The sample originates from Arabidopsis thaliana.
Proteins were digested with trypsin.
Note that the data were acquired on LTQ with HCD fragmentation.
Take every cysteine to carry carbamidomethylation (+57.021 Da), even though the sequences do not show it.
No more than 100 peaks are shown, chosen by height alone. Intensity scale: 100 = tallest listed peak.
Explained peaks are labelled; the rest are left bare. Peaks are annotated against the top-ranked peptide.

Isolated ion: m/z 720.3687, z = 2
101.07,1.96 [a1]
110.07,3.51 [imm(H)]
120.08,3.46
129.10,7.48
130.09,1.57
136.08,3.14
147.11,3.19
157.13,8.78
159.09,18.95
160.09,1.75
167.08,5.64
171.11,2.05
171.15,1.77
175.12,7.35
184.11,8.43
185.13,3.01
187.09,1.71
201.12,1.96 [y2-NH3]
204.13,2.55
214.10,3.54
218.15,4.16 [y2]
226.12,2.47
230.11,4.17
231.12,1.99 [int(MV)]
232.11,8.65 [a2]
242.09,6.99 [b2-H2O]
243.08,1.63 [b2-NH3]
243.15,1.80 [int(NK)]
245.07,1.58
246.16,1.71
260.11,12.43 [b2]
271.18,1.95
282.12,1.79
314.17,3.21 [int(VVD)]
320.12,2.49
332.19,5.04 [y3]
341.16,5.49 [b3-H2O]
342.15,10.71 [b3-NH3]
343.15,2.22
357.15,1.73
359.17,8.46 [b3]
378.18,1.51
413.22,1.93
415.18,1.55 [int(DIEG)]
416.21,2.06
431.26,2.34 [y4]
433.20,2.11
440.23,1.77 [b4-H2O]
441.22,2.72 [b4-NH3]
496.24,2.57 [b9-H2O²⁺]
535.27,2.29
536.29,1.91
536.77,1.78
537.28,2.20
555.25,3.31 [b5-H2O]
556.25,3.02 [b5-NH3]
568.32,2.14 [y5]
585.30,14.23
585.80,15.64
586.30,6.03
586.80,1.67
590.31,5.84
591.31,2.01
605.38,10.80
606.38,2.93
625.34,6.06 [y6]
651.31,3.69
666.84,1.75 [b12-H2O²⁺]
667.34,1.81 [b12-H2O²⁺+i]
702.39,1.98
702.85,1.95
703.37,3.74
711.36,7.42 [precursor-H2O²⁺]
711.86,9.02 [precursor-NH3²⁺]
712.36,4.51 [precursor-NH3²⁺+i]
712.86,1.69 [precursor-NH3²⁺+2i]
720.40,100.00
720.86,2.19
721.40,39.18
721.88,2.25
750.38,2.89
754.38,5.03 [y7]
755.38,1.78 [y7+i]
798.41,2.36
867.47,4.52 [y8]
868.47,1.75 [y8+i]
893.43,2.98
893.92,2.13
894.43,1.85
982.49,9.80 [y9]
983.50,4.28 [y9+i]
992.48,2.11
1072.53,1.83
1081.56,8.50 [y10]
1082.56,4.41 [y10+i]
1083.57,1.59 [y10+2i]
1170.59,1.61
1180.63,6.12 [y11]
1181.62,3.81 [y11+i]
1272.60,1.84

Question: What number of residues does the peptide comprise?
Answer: The peptide has 13 residues.

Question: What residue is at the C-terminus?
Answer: Alanine, written A.

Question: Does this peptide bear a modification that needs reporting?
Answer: The answer is no.

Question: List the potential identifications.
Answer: QMVVDIEGHVNKA, very high

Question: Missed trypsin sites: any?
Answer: 1, on the C-terminal side of K12.

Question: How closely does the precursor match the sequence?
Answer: Theoretical m/z 720.3692; mass error -0.7 ppm.